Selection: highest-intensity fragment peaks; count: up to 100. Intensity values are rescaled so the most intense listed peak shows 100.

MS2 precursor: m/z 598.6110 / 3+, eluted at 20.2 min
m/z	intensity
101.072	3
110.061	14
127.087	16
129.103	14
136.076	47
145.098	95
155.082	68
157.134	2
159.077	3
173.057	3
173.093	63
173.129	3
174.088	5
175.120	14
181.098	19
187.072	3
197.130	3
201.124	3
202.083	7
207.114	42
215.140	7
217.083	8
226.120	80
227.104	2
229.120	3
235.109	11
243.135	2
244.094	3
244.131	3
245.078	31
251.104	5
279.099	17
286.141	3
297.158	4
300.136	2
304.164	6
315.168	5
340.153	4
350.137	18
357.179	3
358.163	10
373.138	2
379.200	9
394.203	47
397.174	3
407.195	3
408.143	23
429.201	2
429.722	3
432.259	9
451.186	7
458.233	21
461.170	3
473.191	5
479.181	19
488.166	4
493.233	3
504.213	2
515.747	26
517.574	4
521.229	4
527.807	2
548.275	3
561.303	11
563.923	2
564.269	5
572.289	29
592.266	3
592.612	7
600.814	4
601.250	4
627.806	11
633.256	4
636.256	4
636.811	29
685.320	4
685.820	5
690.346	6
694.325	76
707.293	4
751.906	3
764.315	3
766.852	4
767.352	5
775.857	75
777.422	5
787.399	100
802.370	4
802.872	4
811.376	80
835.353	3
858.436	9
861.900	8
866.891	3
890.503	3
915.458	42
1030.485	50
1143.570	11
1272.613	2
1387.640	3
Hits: {"ATAYDEIDGAPEEKER": 0.99}
Mods: none
Formula: C75H116N20O31
Calculated mass: 1792.8115 Da
Precursor mass error: -0.2 ppm
Observed mass: 1792.811 Da
Assigned peaks: 175.120 [y1], 304.164 [y2], 432.259 [y3], 561.303 [y4], 690.346 [y5], 787.399 [y6], 394.203 [y6++], 858.436 [y7], 429.722 [y7++], 915.458 [y8], 458.233 [y8++], 1030.485 [y9], 515.747 [y9++], 1143.570 [y10], 572.289 [y10++], 1272.613 [y11], 636.811 [y11++], 1387.640 [y12], 694.325 [y12++], 775.857 [y13++], 517.574 [y13+++], 811.376 [y14++], 861.900 [y15++], 173.093 [b2], 244.131 [b3], 407.195 [b4], 627.806 [y11-H2O++], 685.320 [y12-H2O++], 766.852 [y13-H2O++], 802.370 [y14-H2O++], 155.082 [b2-H2O], 226.120 [b3-H2O], 504.213 [b5-H2O], 633.256 [b6-H2O], 145.098 [a2], 379.200 [a4], 592.612 [prec-H2O+++], 173.057 [int(DG)], 201.124 [int(ID-CO)], 207.114 [int(AY-CO)], 215.140 [int(EI-CO)], 217.083 [int(DE-CO)], 227.104 [int(PE)], 229.120 [int(ID)], 235.109 [int(AY)], 243.135 [int(EI)], 244.094 [int(DGA)], 245.078 [int(DE)], 251.104 [int(YD-CO)], 279.099 [int(YD)], 286.141 [int(IDG)], 340.153 [int(DEI-H2O)], 350.137 [int(AYD)], 357.179 [int(IDGA)], 358.163 [int(DEI)], 408.143 [int(YDE)], 451.186 [int(TAYD)], 473.191 [int(DEID)], 479.181 [int(AYDE)], 521.229 [int(YDEI)], 136.076 [imm Y], 685.820 [y12-H2O++ isotope], 767.352 [y13-H2O++ isotope], 802.872 [y14-H2O++ isotope]

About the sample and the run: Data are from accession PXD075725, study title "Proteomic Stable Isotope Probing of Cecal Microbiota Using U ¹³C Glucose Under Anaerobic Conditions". Recorded for this sample: organism: mouse cecal microbiota; treatment: 100% U-13C glucose labelling; medium: deoxygenated M9 medium with 0.3 g/L sodium thioglycolate; setting: anaerobic incubation. Proteins were proteolysed with trypsin. Precursors were fragmented using HCD; instrument: Orbitrap Fusion Lumos.